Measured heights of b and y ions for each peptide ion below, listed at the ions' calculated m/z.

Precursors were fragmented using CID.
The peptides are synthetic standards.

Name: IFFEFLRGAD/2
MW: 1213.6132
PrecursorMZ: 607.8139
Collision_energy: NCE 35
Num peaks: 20
261.160 21 b2
262.103 8 y3
408.228 7 b3
418.204 24 y4
477.266 3 b7 2+
477.738 17 y8 2+
505.777 10 b8 2+
531.289 17 y5
537.271 11 b4
541.295 85 b9 2+
551.272 4 y9 2+
678.357 28 y6
684.339 10 b5
797.423 13 b6
807.400 24 y7
953.524 29 b7
954.468 100 y8
1010.546 5 b8
1081.583 7 b9
1101.536 4 y9

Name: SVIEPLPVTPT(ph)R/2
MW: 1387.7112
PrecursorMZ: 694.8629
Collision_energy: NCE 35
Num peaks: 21
300.192 11 b3
356.133 1 y2
375.681 2 y6 2+
429.234 30 b4
432.223 5 y7 2+
453.186 9 y3
480.749 19 y8 2+
526.287 2 b5
545.271 10 y9 2+
554.233 15 y4
601.813 35 y10 2+
639.371 23 b6
651.347 1 y11 2+
653.302 3 y5
750.355 41 y6
835.492 10 b8
863.439 5 y7
936.540 10 b9
960.491 100 y8
1089.534 5 y9
1202.618 3 y10

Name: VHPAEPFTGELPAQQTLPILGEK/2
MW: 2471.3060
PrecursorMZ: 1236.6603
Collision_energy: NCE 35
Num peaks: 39
446.261 5 y4
534.267 10 b5
631.320 1 b6
638.322 1 b12 2+
656.398 36 y6
704.414 1 y13 2+
737.870 2 b14 2+
769.482 5 y7
778.388 3 b7
870.529 6 y8
879.436 3 b8
908.965 1 b17 2+
936.457 2 b9
970.030 17 y18 2+
998.588 5 y9
1014.033 2 b19 2+
1034.552 3 y19 2+
1065.500 8 b10
1070.575 3 b20 2+
1099.086 2 b21 2+
1118.597 100 y21 2+
1126.647 4 y10
1163.608 4 b22 2+
1178.584 31 b11
1187.126 4 y22 2+
1197.684 3 y11
1275.637 1 b12
1294.737 57 y12
1346.674 2 b13
1407.821 14 y13
1474.733 3 b14
1536.863 4 y14
1593.885 9 y15
1602.791 4 b15
1694.932 5 y16
1703.839 1 b16
1816.923 16 b17
1842.001 1 y17
1939.053 25 y18

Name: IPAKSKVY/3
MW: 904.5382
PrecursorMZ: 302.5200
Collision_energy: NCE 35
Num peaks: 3
348.208 4 y6 2+
362.739 1 b7 2+
396.734 100 y7 2+

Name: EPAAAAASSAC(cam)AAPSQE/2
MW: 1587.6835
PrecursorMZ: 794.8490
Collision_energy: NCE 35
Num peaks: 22
276.119 2 y2
363.151 2 y3
440.214 1 b5
460.204 81 y4
511.251 2 b6
531.241 17 y5
582.288 6 b7
602.278 4 y6
669.320 4 b8
756.352 1 b9
762.309 10 y7
827.389 5 b10
833.346 3 y8
920.378 4 y9
987.420 5 b11
1007.410 6 y10
1058.457 18 b12
1078.447 3 y11
1129.494 100 b13
1149.484 2 y12
1220.521 1 y13
1313.579 2 b15

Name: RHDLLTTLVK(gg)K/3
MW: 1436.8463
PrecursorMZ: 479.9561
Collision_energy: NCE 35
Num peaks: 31
147.113 10 y1
147.587 3 b2 2+
205.101 2 b3 2+
244.663 3 y3 2+
261.643 40 b4 2+
294.167 5 b2
301.205 9 y4 2+
318.185 26 b5 2+
351.729 22 y5 2+
368.709 43 b6 2+
389.251 35 y2
402.253 33 y6 2+
409.194 17 b3
419.233 35 b7 2+
458.795 35 y7 2+
488.319 100 y3
515.337 4 y8 2+
522.278 30 b4
525.309 21 b9 2+
572.850 4 y9 2+
601.403 57 y4
635.362 46 b5
641.380 13 y10 2+
646.378 11 b10 2+
702.451 37 y5
736.410 15 b6
803.499 29 y6
837.458 9 b7
916.583 3 y7
950.542 2 b8
1049.610 4 b9

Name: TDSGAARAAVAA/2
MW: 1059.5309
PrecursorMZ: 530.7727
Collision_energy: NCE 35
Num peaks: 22
161.092 4 y2
217.082 4 b2
304.114 2 b3
331.198 2 y4
365.678 2 b8 2+
401.196 6 b9 2+
402.235 2 y5
422.735 7 y10 2+
432.173 4 b5
450.730 24 b10 2+
486.249 100 b11 2+
503.210 5 b6
558.336 5 y6
629.373 9 y7
659.311 4 b7
700.410 2 y8
730.348 6 b8
757.432 4 y9
801.385 3 b9
844.464 12 y10
900.453 27 b10
971.490 1 b11

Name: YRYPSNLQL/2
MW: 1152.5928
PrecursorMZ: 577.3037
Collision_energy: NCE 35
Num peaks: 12
260.160 6 y2
320.172 6 b2
373.245 2 y3
447.727 12 b7 2+
483.235 7 b3
511.756 100 b8 2+
667.320 1 b5
671.372 6 y6
781.363 6 b6
834.436 7 y7
894.447 18 b7
1022.505 4 b8

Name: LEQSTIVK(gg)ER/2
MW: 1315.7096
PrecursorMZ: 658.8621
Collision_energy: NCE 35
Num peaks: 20
243.134 11 b2
304.162 16 y2
371.193 25 b3
379.730 1 y5 2+
430.253 2 y6 2+
458.225 5 b4
537.799 38 y8 2+
546.299 68 y3
559.272 10 b5
571.806 2 b9 2+
602.320 41 y9 2+
645.368 100 y4
672.356 12 b6
758.452 54 y5
771.425 11 b7
859.500 26 y6
946.532 73 y7
1013.563 11 b8
1074.590 21 y8
1142.605 8 b9

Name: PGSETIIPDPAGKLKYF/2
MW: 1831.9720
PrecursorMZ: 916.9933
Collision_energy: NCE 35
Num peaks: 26
371.156 15 b4
457.245 6 y3
472.204 5 b5
570.329 4 y4
585.288 24 b6
681.395 11 y12 2+
688.875 2 b14 2+
698.372 50 b7
752.922 22 b15 2+
755.445 7 y6
795.425 2 b8
796.440 2 y14 2+
826.482 11 y7
834.454 34 b16 2+
839.956 4 y15 2+
868.467 2 y16 2+
923.535 82 y8
1038.562 3 y9
1078.542 4 b11
1135.563 100 b12
1248.699 30 y11
1263.658 6 b13
1361.783 5 y12
1376.742 7 b14
1462.830 4 y13
1504.837 1 b15

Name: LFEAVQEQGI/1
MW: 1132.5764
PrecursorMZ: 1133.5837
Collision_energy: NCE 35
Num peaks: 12
446.225 2 y4
461.239 6 b4
560.308 14 b5
574.283 23 y5
673.352 7 y6
688.366 28 b6
744.389 6 y7
817.409 56 b7
873.431 14 y8
945.468 100 b8
1002.489 52 b9
1020.500 5 y9